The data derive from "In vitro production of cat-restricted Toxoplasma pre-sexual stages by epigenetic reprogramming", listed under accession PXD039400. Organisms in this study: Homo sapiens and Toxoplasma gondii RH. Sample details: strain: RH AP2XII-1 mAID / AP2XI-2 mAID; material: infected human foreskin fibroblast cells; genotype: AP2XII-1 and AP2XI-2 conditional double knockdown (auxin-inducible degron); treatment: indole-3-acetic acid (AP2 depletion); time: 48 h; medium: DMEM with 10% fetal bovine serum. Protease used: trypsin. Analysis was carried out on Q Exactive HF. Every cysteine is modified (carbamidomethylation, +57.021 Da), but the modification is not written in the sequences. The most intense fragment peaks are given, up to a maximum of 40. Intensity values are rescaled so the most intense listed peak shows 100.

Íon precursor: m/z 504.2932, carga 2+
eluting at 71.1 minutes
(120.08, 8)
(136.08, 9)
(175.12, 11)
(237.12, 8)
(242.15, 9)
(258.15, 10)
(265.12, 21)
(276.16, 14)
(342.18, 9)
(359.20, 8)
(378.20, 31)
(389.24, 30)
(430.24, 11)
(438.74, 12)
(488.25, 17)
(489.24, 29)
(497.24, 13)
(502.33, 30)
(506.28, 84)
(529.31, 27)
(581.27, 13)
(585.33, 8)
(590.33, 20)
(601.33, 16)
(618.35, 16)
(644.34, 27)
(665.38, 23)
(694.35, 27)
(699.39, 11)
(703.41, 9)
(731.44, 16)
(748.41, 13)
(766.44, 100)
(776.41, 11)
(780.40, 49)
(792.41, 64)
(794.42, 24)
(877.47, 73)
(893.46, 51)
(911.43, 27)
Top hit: IQTYLLEK
Est. probability: 99%
Theoretical neutral mass: 1006.5699 Da; Precursor mass error: +1.9 ppm; Matched intensity: 41%; Source protein: Myosin F (BN1205_029490, B9QML2); Location: 289-296; Measured neutral mass: 1006.572 Da; Order not shown by the fragments: I1-Q2, E7-K8
Interpreted peaks: imm. Y at 136.08, b2 at 242.15, y2-H2O at 258.15, y2 at 276.16, internal TYL at 378.20, y3 at 389.24, y7-H2O^2+ at 438.74, b4-H2O at 488.25, b4-NH3 at 489.24, y4 at 502.33, b5-H2O at 601.33, y5 at 665.38, y6 at 766.44, y7-NH3 at 877.47
Probably mixed in: ITFDVAPSR, charge 2, m/z 503.27; its peaks: y1 at 175.12, y3 at 359.20, y4 at 430.24, y5 at 529.31, y6 at 644.34